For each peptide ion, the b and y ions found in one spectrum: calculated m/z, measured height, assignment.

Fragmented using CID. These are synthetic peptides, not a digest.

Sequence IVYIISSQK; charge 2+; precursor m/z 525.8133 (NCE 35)
213.160   22 "b2" | 225.121   1 "y4^2" | 275.171   1 "y2" | 281.663   1 "y5^2" | 338.205   1 "y6^2" | 362.203   10 "y3"
376.223   10 "b3" | 419.737   9 "y7^2" | 449.235   17 "y4" | 469.271   2 "y8^2" | 489.307   13 "b4" | 562.320   18 "y5"
602.391   13 "b5" | 675.404   15 "y6" | 689.423   7 "b6" | 776.455   1 "b7" | 838.467   100 "y7" | 904.514   2 "b8"
937.535   2 "y8"

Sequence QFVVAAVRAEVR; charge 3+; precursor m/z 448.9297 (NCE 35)
137.597   1 "y2^2" | 175.119   4 "y1" | 202.119   1 "y3^2" | 274.187   22 "y2" | 276.134   5 "b2" | 315.688   6 "y5^2"
365.222   15 "y6^2" | 375.203   4 "b3" | 400.741   53 "y7^2" | 403.230   2 "y3" | 436.259   100 "y8^2" | 436.261   100 "b8^2"
471.780   2 "b9^2" | 474.267   2 "y4" | 474.271   2 "b4" | 485.793   79 "y9^2" | 535.327   49 "y10^2" | 545.308   2 "b5"
585.835   1 "b11^2" | 608.862   6 "y11^2" | 616.345   6 "b6" | 630.368   1 "y5" | 715.414   1 "b7" | 729.437   1 "y6"
800.474   1 "y7" | 871.511   1 "y8" | 871.515   1 "b8" | 970.579   1 "y9" | 1069.648   1 "y10"

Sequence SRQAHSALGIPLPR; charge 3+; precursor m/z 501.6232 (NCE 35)
175.119   2 "y1" | 193.132   1 "y3^2" | 222.122   1 "b4^2" | 241.658   10 "y4^2" | 244.140   2 "b2" | 272.172   9 "y2"
290.651   5 "b5^2" | 298.200   2 "y5^2" | 334.167   13 "b6^2" | 369.686   31 "b7^2" | 385.256   3 "y3" | 426.228   53 "b8^2"
443.236   10 "b4" | 454.738   99 "b9^2" | 462.287   3 "y9^2" | 482.309   100 "y4" | 511.281   62 "b10^2" | 559.807   2 "b11^2"
566.335   2 "y11^2" | 580.295   25 "b5" | 595.393   7 "y5" | 616.349   3 "b12^2" | 630.365   7 "y12^2" | 652.414   34 "y6"
664.875   3 "b13^2" | 667.327   3 "b6" | 708.415   1 "y13^2" | 738.364   3 "b7" | 765.498   13 "y7" | 836.535   4 "y8"
851.448   1 "b8" | 908.470   4 "b9" | 923.567   4 "y9" | 1021.554   3 "b10"

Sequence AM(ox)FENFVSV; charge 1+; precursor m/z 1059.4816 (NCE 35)
304.187   1 "y3" | 366.148   1 "b3" | 451.255   1 "y4" | 495.191   3 "b4" | 565.298   2 "y5" | 609.234   7 "b5"
694.341   2 "y6" | 756.302   39 "b6" | 841.409   5 "y7" | 855.371   100 "b7" | 942.403   31 "b8" | 988.444   1 "y8"

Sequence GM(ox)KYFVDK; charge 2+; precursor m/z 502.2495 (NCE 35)
147.113   6 "y1" | 205.064   12 "b2" | 248.615   1 "b4^2" | 262.140   30 "y2" | 333.159   8 "b3" | 361.208   14 "y3"
400.221   21 "y6^2" | 429.197   1 "b7^2" | 473.739   14 "y7^2" | 496.222   11 "b4" | 508.277   13 "y4" | 643.291   15 "b5"
671.340   100 "y5" | 742.359   34 "b6" | 799.435   76 "y6" | 857.386   54 "b7"

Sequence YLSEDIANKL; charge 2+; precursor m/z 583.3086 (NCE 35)
260.197   6 "y2" | 277.155   25 "b2" | 364.187   5 "b3" | 374.240   8 "y3" | 401.719   1 "y7^2" | 445.235   15 "y8^2"
445.277   15 "y4" | 493.229   4 "b4" | 501.777   2 "y9^2" | 517.761   18 "b9^2" | 558.361   7 "y5" | 608.256   4 "b5"
673.388   9 "y6" | 721.340   15 "b6" | 792.377   6 "b7" | 802.430   7 "y7" | 889.463   100 "y8" | 906.420   9 "b8"
1002.547   2 "y9" | 1034.515   8 "b9"

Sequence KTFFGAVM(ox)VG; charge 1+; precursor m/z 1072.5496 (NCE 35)
322.143   1 "y3" | 377.218   1 "b3" | 421.212   1 "y4" | 492.249   1 "y5" | 524.287   8 "b4" | 549.270   2 "y6"
581.308   4 "b5" | 652.345   22 "b6" | 696.339   10 "y7" | 751.414   89 "b7" | 843.407   7 "y8" | 898.449   31 "b8"
944.455   6 "y9" | 997.518   100 "b9"